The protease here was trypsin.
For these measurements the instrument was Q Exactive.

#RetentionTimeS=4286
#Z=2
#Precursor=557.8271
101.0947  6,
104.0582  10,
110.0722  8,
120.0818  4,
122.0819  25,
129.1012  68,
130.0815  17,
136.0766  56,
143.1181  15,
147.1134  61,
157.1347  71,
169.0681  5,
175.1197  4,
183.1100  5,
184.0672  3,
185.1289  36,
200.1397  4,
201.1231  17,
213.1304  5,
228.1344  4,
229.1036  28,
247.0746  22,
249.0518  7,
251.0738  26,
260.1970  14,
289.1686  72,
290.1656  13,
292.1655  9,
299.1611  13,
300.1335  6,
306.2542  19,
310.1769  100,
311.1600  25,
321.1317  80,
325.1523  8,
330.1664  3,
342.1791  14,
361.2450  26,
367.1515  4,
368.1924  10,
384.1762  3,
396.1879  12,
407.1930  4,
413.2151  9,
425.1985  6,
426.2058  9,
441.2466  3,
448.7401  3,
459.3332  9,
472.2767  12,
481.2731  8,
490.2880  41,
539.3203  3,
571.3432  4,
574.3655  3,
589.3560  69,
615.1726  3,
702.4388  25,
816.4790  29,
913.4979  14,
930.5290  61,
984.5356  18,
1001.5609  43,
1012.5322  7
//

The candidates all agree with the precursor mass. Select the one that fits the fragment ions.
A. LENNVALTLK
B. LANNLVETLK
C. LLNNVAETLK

Choice B (LANNLVETLK).

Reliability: 99%
Peak labels: a2 157.1347, y5 589.3560, y1-H2O 129.1012, y8 930.5290, y1 147.1134, y9 1001.5609, y4 490.2880, b2 185.1289, y7 816.4790, y3 361.2450, y6 702.4388, y9-NH3 984.5356, int. NNL 342.1791, y8-NH3 913.4979, y2 260.1970, b4-NH3 396.1879, y4-H2O 472.2767, b4 413.2151, int. NL 228.1344, y5-H2O 571.3432, int. NL-CO 200.1397, int. VET 330.1664, int. NNLV 441.2466